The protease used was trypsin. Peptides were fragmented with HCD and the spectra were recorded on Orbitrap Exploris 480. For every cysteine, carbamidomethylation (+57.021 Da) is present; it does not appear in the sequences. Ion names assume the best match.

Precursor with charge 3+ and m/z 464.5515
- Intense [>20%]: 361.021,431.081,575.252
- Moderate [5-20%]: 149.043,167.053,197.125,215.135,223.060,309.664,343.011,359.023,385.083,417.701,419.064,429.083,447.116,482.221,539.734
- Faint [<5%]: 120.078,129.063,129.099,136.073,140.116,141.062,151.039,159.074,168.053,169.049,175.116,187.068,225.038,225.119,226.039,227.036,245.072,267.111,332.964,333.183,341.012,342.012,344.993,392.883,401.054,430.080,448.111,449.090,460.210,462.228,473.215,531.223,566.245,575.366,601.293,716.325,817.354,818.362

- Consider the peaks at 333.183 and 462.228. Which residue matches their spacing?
  They sit 129.045 apart, and that matches glutamate (E) (residue mass 129.043).

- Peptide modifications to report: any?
  No modifications to list.

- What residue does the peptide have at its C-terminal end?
  The residue is arginine (R).

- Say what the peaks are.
  175.116 is y1 +R, 333.183 is y3 +TG, 462.228 is y4 +E, 309.664 is y5²⁺ +R, 417.701 is y7²⁺ +TD, 482.221 is y8²⁺ +E, 539.734 is y9²⁺ +D, 575.252 is y10²⁺ +A, 601.293 is y5-NH3, 716.325 is y6-NH3, 473.215 is y8-H2O²⁺, 531.223 is y9-NH3²⁺, 566.245 is y10-H2O²⁺, 225.119 is b2-H2O, 215.135 is a2

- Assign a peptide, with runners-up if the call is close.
  EIADETDRETGR [99%]